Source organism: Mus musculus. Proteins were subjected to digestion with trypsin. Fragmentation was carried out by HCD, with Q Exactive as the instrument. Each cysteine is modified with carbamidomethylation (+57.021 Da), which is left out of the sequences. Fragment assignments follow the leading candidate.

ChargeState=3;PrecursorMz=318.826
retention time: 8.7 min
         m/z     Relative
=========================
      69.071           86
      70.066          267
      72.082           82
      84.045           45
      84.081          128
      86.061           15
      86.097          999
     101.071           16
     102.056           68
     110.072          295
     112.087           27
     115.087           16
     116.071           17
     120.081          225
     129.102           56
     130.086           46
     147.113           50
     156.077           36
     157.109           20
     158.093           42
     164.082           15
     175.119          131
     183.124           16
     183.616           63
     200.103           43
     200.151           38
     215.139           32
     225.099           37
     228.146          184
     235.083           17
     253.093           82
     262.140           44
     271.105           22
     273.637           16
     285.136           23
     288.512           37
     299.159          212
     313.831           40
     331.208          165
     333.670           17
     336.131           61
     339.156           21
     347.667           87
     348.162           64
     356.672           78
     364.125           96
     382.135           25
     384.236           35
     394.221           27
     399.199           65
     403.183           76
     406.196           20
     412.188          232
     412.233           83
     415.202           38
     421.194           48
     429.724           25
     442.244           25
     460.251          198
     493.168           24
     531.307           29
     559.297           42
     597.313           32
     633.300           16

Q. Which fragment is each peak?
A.
mz,ion
175.119,y1
331.208,y3
460.251,y4
597.313,y5
299.159,y5^2+
356.672,y6^2+
421.194,y7^2+
157.109,y1-H2O
158.093,y1-NH3
442.244,y4-H2O
347.667,y6-H2O^2+
348.162,y6-NH3^2+
412.188,y7-H2O^2+
215.139,a2
225.099,internal N(deam)H-CO
253.093,internal N(deam)H
364.125,internal EN(deam)H-H2O
382.135,internal EN(deam)H
72.082,immonium V
84.045,immonium E-H2O
86.097,immonium L/I
102.056,immonium E
110.072,immonium H
112.087,immonium R-NH3

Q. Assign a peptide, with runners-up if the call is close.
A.
- IEN(deam)HEGVR, high

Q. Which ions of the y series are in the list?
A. y1, y3, y4, y5, y6 and y7.